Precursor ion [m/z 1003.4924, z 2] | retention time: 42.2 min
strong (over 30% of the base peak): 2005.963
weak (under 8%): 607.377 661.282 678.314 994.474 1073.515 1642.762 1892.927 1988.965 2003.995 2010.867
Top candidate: NSWGETNDYKGFLFVTK, probability 60% / other, probability 40%
Neutral mass: 2004.970 Da
Matched peaks: 607.377 -> y5; 994.474 -> p-18^2; 2005.963 -> p

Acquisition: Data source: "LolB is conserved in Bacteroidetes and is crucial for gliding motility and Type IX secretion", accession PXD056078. The sample analysed here came from Flavobacterium johnsoniae. The digest was prepared with trypsin. Instrument = timsTOF Pro.